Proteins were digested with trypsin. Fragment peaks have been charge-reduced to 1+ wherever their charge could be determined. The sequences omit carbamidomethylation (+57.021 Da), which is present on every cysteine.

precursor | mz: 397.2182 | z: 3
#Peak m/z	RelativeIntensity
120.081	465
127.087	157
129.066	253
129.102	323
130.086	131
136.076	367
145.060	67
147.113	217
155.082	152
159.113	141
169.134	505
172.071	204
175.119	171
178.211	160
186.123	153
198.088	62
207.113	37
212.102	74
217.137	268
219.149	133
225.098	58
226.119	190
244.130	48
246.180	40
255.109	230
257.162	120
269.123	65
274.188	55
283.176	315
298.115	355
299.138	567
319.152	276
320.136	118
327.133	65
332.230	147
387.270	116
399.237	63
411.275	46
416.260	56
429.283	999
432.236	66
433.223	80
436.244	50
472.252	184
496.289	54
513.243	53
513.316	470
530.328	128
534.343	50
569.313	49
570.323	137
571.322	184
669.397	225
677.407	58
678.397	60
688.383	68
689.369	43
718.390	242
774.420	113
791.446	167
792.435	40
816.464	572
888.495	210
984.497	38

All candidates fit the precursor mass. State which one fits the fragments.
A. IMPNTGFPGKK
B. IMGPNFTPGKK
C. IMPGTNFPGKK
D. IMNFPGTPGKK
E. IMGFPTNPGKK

B, that is, IMGPNFTPGKK. Looking at matched b and y ions, we get 3 for A, 8 for B, 4 for C, 4 for D and 4 for E.

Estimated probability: 99%
Marked peaks: 147.113 y1; 332.230 y3; 429.283 y4; 530.328 y5; 677.407 y6; 791.446 y7; 888.495 y8; 513.243 b5; 129.102 y1-H2O; 130.086 y1-NH3; 411.275 y4-H2O; 774.420 y7-NH3; 436.244 y8-NH3^2; 217.137 a2; 269.123 int. GPN; 283.176 int. PGK; 120.081 imm. F